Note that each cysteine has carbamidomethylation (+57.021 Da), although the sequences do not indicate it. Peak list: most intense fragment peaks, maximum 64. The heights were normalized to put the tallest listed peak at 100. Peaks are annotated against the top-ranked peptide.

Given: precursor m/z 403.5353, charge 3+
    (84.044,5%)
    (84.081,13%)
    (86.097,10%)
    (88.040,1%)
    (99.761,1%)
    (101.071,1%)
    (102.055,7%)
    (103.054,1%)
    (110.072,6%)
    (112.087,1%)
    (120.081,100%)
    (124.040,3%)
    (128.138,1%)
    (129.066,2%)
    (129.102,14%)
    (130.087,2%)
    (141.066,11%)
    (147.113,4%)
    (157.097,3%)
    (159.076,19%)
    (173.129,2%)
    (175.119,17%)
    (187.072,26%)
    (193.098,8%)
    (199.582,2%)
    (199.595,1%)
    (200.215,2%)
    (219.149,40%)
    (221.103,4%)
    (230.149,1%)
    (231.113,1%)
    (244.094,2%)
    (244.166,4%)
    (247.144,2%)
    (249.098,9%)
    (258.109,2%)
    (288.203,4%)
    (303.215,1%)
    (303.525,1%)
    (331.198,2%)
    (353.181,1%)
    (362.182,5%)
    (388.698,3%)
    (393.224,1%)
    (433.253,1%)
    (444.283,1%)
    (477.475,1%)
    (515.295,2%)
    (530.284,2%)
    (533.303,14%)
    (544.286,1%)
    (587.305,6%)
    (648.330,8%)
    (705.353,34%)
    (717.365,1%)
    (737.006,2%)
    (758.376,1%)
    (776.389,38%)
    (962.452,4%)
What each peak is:
immonium F	120.081
a2	219.149
y7	776.389
y6	705.353
GE internal	187.072
GE-CO internal	159.076
y1	175.119
VG-CO internal	129.102
y4	533.303
immonium K-NH3	84.081
y5	648.330
immonium E	102.055
immonium E-H2O	84.044
y9	962.452
VG internal	157.097
y7²⁺	388.698
b2	247.144
y4-H2O	515.295
AGD internal	244.094
AG internal	129.066
GEA internal	258.109
immonium R-NH3	112.087
y7-H2O	758.376
AG-CO internal	101.071
y6²⁺	353.181
y2	303.215
TK internal	230.149
immonium D	88.040
What it could be:
1. FVGEAGDETKR - secure, 99%
Elemental formula: C51H81N15O19; Calculated monoisotopic mass: 1207.5833 Da; Error: +0.6 ppm; Explained intensity: 78%; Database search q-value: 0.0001; Observed mass: 1207.584 Da

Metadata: The sample was taken from Schistosoma mansoni. Sample details: material: esophageal fragment; time: adult, 45 days after mouse infection. The enzyme used for digestion was trypsin.